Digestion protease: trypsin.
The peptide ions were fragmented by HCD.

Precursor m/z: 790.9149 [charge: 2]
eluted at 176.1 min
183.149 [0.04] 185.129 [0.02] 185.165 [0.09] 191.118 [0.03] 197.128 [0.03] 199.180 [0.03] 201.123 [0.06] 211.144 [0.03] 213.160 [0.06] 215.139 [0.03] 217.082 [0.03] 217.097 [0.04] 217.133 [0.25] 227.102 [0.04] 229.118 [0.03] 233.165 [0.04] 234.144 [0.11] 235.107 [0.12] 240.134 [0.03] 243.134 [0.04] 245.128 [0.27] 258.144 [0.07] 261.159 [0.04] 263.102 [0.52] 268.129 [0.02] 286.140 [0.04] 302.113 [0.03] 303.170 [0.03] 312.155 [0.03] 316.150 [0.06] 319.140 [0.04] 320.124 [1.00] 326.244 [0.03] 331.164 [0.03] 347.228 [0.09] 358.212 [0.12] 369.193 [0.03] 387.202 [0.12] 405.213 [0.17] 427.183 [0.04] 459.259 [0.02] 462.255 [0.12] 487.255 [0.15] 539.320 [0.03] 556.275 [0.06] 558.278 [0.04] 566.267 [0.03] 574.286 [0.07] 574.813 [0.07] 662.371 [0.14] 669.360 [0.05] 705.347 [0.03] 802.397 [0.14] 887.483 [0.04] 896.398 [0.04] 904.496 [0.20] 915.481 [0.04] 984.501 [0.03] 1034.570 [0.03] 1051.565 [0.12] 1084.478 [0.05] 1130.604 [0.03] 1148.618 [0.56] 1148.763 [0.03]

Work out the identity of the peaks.
234.144: y2+ +SK
347.228: y3+ +L
462.255: y4+ +D
662.371: y6+ +SI
904.496: y8+ +LE
1051.565: y9+ +F
1148.618: y10+ +P
574.813: y10++
263.102: b2+ +FN[Deamidated]
320.124: b3+ +G
387.202: y7-H2O++
1130.604: y10-H2O+
302.113: b3-H2O+
235.107: a2+
183.149: int. LP-CO
201.123: int. SI
211.144: int. LP
215.139: int. LE-CO
217.082: int. ES
217.133: int. PF-CO
229.118: int. ID
233.165: int. FL-CO
243.134: int. LE
245.128: int. PF
261.159: int. FL
286.140: int. N[Deamidated]GL
316.150: int. SID
358.212: int. LPF
487.255: int. PFLE
574.286: int. PFLES

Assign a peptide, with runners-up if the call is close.
FN[Deamidated]GLPFLESIDLSK 98%

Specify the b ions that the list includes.
b2 and b3.